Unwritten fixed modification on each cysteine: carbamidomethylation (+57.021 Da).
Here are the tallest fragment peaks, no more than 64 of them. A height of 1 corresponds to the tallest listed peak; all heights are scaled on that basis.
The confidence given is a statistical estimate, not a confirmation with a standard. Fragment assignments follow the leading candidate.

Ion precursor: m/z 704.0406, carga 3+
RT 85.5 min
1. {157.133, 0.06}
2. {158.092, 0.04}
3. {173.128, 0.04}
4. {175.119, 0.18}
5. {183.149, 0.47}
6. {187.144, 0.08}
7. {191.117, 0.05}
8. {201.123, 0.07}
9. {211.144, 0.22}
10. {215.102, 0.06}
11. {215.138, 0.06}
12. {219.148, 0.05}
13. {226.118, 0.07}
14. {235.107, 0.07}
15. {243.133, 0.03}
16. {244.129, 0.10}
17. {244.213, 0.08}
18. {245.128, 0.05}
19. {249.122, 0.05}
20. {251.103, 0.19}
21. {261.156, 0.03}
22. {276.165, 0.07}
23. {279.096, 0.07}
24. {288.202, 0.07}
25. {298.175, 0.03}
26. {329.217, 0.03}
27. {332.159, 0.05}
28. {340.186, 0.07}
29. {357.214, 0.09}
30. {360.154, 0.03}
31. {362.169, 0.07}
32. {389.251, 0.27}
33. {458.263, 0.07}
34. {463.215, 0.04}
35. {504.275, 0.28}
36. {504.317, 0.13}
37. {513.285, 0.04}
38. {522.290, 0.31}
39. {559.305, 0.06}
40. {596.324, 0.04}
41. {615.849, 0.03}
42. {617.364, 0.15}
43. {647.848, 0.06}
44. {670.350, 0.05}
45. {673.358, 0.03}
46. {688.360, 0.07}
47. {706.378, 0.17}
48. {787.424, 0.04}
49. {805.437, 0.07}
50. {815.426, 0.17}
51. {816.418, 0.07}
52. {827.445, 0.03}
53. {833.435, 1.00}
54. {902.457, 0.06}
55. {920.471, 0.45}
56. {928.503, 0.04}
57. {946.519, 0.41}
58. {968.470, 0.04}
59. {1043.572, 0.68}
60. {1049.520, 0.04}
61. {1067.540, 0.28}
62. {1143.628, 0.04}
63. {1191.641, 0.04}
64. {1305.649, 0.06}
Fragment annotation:
833.44,y(7)
1043.57,y(9)
183.15,internal PI-28
920.47,b(8)
946.52,y(8)
522.29,y(9)^2+
1067.54,b(9)
504.28,y(4)
389.25,y(3)
211.14,internal PI
175.12,y(1)
815.43,y(7)-18
706.38,b(6)
617.36,y(5)
244.13,b(2)
357.21,b(3)
187.14,internal IT-28
458.26,b(4)
276.17,y(2)
688.36,b(6)-18
201.12,internal SL
805.44,b(7)
226.12,b(2)-18
362.17,internal FVD
816.42,y(7)-17
340.19,b(3)-17
1305.65,y(11)
215.10,internal VD
215.14,internal IT
559.31,b(5)
902.46,b(8)-18
249.12,internal TF
245.13,internal FP
1049.52,b(9)-18
463.22,internal TFVD
513.29,y(9)-18^2+
173.13,internal SL-28
928.50,y(8)-18
787.42,b(7)-18
158.09,y(1)-17
360.15,internal DFP
329.22,a(3)
243.13,internal IE
Peptide matches:
1. DKITTFVDFPIESLDLTR (very high)
Modified residues: none; Molecular formula: C96H152N22O31; Mass error: +0.3 ppm; Matched intensity: 84%; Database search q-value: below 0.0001; Neutral mass: 2109.100 Da

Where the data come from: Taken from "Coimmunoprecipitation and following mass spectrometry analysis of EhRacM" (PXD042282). The sample comes from Entamoeba histolytica HM-1:IMSS. The sample: strain: HM-1:IMSS; material: trophozoites; genotype: HA-EhRacM overexpression; treatment: DSP crosslinking; medium: BIS medium; extract: anti-HA co-immunoprecipitation eluate. The proteins had been digested by trypsin. The measurements were made on Orbitrap Fusion Lumos.